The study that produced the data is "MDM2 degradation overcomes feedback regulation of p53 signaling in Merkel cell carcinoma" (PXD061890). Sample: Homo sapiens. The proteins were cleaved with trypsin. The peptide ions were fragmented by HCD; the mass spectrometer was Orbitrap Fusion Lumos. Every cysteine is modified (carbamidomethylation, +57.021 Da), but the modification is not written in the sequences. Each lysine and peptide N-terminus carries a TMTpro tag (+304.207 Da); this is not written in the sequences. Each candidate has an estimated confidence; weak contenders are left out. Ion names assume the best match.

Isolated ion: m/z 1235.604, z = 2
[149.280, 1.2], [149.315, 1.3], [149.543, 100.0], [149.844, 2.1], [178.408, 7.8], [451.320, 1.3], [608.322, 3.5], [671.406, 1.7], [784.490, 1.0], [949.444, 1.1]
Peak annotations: 451.32 -> y(1) +K | 671.41 -> y(3) +GY | 784.49 -> y(4) +L | 608.32 -> b(3) +STD | 949.44 -> b(6) +PED
First choice: STDPEDYEDGCILGYK [good]
Modified residues: only the fixed ones
Monoisotopic mass: 2469.1867 Da